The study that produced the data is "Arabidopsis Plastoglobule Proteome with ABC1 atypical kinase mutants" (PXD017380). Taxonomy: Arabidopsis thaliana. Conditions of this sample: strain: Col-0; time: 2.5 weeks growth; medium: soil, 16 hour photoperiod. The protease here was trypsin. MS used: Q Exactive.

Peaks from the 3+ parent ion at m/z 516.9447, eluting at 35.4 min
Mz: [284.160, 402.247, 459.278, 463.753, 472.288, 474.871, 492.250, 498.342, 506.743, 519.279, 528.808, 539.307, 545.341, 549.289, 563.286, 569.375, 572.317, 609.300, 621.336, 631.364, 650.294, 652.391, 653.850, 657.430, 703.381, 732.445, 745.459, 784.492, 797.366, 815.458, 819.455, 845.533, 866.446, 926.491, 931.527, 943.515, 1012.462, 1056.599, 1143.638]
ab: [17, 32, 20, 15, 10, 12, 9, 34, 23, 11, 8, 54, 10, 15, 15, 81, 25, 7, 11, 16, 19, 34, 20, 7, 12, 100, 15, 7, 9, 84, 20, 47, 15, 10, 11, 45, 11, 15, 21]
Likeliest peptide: IEYSLQYIHGIGR (confident, 99%)
Modifications: none | Molecular formula: C71H109N19O20 | Theoretical neutral mass: 1547.8096 Da | Precursor mass error: +1.7 ppm | Cleavages seen: 8 of 12 | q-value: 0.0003 | Observed mass: 1547.812 Da
Fragment matches: 815.458 is y7+, 539.307 is y5+, 943.515 is y8+, 652.391 is y6+, 402.247 is y4+, 572.317 is y10++, 1143.638 is y10+, 653.850 is y11++, 1056.599 is y9+, 926.491 is y8-NH3+, 492.250 is int. YSLQ, 528.808 is y9++